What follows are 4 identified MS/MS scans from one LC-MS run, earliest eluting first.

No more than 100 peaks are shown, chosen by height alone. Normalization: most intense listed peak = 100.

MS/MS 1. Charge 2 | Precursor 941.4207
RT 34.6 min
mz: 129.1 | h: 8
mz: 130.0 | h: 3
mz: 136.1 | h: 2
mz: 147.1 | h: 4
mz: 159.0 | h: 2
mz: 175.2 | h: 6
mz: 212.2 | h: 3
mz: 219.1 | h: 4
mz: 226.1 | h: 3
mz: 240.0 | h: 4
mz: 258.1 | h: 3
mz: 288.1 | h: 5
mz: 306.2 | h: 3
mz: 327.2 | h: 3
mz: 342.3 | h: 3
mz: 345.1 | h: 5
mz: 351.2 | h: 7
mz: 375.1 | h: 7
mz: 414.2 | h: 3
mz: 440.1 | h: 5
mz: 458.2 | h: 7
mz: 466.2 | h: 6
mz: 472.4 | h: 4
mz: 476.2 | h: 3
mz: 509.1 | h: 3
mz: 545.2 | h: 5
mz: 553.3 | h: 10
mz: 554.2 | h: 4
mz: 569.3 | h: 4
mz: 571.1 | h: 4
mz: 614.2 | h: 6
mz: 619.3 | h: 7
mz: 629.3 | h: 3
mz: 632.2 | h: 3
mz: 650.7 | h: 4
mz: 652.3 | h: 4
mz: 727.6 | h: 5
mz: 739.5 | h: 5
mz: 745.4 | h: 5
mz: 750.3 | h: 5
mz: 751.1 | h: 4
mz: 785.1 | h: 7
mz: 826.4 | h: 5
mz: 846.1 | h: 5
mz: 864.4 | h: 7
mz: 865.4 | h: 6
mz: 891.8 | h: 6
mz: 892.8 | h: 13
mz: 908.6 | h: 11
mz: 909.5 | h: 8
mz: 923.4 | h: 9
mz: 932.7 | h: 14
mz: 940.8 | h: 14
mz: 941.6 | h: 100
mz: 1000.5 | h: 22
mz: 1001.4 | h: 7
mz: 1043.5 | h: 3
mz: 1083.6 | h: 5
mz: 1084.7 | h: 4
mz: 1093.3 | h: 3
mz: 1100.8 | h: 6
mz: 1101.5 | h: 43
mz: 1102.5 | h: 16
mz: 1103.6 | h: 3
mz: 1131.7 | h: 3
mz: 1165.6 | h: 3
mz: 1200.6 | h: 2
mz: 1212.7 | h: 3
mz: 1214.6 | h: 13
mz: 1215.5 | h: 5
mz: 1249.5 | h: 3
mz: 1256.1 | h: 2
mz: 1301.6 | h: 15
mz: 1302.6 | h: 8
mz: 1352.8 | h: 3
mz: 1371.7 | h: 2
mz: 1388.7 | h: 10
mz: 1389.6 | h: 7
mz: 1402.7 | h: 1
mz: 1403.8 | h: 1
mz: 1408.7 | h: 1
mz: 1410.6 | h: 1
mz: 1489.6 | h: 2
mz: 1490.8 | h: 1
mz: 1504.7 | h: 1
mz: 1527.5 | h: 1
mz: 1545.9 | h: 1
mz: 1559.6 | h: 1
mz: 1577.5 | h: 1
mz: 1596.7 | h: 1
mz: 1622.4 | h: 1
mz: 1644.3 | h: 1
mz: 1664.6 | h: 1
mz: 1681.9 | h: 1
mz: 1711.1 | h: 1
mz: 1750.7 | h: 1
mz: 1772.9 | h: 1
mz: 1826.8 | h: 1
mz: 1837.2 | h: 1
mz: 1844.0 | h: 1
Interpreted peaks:
147.1	y1 +K
351.2	y3 +GF
466.2	y4 +D
553.3	y5 +S
652.3	y6 +V
739.5	y7 +S
826.4	y8 +S
1000.5	y10 +SS
1101.5	y11 +T
1214.6	y12 +L
1301.6	y13 +S
1388.7	y14 +S
1489.6	y15 +T
745.4	y15(2+)
219.1	b2 +MS
306.2	b3 +S
129.1	y1-H2O
1083.6	y11-H2O
1371.7	y14-NH3
288.1	b3-H2O
375.1	b4-H2O
476.2	b5-H2O
864.4	b9-H2O
932.7	p-H2O(2+)
554.2	y5 13C
1001.4	y10 13C
1084.7	y11-H2O 13C
1102.5	y11 13C
1215.5	y12 13C
1302.6	y13 13C
1389.6	y14 13C
1490.8	y15 13C
Hits:
1. MSSSTSSLTSSSSVSDGFK [0.99]
Calculated mass: 1880.8310 Da; Neutral mass: 1880.827 Da

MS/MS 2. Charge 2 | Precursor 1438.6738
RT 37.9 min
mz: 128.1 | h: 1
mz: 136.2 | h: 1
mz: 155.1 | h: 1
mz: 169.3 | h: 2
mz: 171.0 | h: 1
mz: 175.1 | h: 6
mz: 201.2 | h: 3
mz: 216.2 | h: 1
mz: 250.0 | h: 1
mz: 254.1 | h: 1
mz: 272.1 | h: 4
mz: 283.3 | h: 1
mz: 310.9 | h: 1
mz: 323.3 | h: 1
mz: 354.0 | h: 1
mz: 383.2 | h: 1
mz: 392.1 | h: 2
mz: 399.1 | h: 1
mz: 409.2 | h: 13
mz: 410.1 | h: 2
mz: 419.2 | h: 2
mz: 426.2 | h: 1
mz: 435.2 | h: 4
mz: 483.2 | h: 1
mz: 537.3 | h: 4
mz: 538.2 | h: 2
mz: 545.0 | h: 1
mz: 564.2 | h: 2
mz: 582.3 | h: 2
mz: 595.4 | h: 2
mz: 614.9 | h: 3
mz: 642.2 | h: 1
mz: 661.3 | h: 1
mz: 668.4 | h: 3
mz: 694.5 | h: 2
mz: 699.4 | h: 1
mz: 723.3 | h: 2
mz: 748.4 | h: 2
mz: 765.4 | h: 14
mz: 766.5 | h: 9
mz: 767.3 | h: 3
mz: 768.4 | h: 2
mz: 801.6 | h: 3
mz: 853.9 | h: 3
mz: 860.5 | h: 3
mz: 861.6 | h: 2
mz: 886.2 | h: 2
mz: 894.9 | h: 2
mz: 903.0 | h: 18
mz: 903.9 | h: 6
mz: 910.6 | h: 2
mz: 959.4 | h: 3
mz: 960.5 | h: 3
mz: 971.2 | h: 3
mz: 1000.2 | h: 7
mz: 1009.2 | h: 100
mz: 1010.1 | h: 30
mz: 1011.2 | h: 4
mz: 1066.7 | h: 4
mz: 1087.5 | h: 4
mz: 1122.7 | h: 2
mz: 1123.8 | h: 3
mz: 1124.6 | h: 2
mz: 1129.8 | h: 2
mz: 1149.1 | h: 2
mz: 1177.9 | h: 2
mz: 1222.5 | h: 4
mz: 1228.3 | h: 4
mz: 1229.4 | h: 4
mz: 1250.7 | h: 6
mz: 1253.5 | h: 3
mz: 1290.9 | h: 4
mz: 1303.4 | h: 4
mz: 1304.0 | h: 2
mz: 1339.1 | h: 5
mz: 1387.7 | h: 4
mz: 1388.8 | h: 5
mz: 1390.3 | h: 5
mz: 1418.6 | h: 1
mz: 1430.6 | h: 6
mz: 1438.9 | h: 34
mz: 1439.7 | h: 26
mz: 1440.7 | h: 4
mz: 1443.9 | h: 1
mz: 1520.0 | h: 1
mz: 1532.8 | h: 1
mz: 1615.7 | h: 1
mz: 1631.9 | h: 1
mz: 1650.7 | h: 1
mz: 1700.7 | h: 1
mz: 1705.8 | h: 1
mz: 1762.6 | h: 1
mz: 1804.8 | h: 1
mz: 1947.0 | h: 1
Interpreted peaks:
175.1	y1 +R
409.2	y3 +PH
537.3	y4 +K
668.4	y5 +M
765.4	y6 +P
959.4	y8 +GH
1087.5	y10 +GA
1250.7	y11 +Y
1387.7	y12 +H
903.0	y16(2+)
960.5	y17(2+) +D
1009.2	y18(2+) +P
1066.7	y19(2+) +D
201.2	b2 +TV
272.1	b3 +A
435.2	b4 +Y
582.3	b5 +F
860.5	b7 +YD
392.1	y3-NH3
564.2	b5-H2O
410.1	y3 13C
538.2	y4 13C
861.6	b7 13C
Hits:
1. TVAYFYDPDVGNFHYGAGHPMKPHR [0.99]
Calculated mass: 2875.3289 Da; Neutral mass: 2875.333 Da

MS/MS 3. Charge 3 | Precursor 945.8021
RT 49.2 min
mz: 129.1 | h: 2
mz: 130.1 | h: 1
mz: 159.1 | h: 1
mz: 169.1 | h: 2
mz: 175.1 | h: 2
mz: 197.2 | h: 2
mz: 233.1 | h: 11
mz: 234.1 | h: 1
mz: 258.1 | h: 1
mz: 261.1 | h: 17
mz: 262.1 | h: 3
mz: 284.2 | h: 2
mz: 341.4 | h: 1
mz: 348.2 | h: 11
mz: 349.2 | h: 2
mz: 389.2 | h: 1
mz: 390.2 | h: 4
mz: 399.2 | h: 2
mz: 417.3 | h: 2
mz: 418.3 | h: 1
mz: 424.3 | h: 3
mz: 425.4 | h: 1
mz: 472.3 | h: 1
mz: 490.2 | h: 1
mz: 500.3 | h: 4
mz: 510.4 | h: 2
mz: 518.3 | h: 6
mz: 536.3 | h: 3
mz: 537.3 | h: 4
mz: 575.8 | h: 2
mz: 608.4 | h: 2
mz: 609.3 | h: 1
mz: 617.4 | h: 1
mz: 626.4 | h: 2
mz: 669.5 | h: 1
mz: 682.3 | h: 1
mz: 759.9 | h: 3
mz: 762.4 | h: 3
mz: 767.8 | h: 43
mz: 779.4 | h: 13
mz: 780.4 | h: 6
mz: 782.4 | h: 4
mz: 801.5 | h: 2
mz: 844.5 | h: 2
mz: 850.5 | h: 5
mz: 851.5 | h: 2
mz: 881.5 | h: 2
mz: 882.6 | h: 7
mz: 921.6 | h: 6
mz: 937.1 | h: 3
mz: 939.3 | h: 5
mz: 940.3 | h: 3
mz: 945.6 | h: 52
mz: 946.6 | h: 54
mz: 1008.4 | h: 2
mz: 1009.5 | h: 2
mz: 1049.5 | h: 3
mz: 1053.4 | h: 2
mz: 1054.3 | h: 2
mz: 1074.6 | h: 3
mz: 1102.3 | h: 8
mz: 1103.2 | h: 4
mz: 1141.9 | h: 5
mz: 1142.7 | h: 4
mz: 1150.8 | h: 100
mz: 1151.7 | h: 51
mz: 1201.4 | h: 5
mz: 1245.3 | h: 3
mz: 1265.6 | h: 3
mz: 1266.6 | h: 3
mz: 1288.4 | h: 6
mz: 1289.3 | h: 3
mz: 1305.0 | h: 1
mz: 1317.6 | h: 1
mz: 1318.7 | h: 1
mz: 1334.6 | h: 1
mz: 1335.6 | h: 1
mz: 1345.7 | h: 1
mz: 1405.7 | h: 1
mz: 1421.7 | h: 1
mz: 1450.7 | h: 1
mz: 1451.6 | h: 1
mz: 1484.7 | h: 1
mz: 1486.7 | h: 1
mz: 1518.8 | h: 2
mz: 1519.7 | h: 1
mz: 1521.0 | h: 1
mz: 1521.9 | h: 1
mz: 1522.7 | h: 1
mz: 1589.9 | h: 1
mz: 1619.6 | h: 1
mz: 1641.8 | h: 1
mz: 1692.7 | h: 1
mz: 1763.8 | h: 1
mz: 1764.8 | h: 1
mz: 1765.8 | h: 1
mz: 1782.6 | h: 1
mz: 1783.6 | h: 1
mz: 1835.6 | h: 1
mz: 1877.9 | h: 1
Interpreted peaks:
417.3	y3 +QNR
779.4	y6 +PHQ
390.2	y6(2+)
850.5	y7 +A
921.6	y8 +A
1049.5	y9 +Q
575.8	y10(2+) +T
1518.8	y14
759.9	y14(2+)
1589.9	y15 +A
882.6	y17(2+) +AC
939.3	y18(2+) +I
1102.3	y21(2+) +PTQ
1150.8	y22(2+) +P
767.8	y22(3+)
801.5	y23(3+) +T
1288.4	y25(2+) +SS
261.1	b2 +M(ox)L
348.2	b3 +S
536.3	b5 +ST
762.4	y6-NH3
518.3	b5-H2O
233.1	a2
780.4	y6 13C
851.5	y7 13C
1519.7	y14 13C
Hits:
1. M(ox)LSSTPPTQIACAPSAITQAAPHQQNR [0.99]
Calculated mass: 2834.3803 Da; Neutral mass: 2834.384 Da

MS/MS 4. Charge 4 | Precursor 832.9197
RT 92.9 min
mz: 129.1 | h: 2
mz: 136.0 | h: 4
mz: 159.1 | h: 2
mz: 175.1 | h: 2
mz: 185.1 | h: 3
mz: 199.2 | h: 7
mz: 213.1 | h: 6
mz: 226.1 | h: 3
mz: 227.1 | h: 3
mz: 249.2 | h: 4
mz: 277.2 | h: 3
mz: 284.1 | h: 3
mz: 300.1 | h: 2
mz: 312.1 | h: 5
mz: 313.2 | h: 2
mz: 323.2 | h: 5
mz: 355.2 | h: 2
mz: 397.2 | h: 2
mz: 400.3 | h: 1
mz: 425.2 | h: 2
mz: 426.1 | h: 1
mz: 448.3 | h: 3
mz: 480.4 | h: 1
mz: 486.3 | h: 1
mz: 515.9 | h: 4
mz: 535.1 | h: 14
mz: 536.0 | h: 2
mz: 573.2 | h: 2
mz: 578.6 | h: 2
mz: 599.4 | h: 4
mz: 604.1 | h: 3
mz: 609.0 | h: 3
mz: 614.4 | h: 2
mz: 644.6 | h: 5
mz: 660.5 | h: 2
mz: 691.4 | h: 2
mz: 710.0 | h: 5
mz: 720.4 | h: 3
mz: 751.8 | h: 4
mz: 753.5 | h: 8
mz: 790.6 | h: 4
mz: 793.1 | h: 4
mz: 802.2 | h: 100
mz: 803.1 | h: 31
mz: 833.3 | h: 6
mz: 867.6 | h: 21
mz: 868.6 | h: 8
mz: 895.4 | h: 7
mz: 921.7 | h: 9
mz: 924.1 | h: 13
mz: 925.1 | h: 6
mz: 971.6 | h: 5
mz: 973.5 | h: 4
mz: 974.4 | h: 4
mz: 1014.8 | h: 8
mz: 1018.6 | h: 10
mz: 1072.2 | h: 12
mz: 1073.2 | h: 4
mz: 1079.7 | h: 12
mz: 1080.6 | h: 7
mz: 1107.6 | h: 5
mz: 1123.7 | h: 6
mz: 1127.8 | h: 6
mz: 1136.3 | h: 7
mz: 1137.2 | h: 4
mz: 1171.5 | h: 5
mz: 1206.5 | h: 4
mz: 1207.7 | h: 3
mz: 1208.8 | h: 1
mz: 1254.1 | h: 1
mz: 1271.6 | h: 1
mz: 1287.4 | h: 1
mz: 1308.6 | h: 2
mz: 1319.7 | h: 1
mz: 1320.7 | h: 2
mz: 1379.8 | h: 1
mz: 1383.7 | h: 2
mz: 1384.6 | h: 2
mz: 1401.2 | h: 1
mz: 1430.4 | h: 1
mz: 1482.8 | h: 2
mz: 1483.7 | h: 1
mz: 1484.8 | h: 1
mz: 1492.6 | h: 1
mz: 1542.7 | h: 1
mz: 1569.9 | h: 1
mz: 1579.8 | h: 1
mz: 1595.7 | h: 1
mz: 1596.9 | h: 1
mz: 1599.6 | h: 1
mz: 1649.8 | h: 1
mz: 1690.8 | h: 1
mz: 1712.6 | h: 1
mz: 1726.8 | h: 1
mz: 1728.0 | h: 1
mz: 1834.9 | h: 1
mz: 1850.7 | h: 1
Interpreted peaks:
614.4	y6
515.9	y9(2+) +PYR
609.0	y11(2+) +GE
644.6	y12(2+) +A
710.0	y13(2+) +M
802.2	y15(2+) +PS
535.1	y15(3+)
867.6	y16(2+) +M
924.1	y17(2+) +L
973.5	y18(2+) +V
1079.7	y20(2+) +PD
1018.6	y28(3+)
277.2	b2 +LY
599.4	b5 +PPQ
971.6	b8 +PQF
1171.5	b10 +LS
793.1	y15-H2O(2+)
249.2	a2
136.0	Y immonium
Hits:
1. LYPPQPQFLSPDVLMPSMAGEPYRPPGTSR [0.99]
Calculated mass: 3327.6420 Da; Neutral mass: 3327.650 Da

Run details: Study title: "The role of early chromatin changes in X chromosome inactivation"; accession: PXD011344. The biological source of the sample is Mus musculus. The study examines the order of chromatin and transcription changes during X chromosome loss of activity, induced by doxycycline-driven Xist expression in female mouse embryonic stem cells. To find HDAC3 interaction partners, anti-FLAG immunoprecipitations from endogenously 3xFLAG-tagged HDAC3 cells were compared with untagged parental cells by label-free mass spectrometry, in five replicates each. Protein cleavage by trypsin. Fragmentation: HCD; instrument: Orbitrap Fusion. The fragment scans are low resolution (about ±0.5 m/z).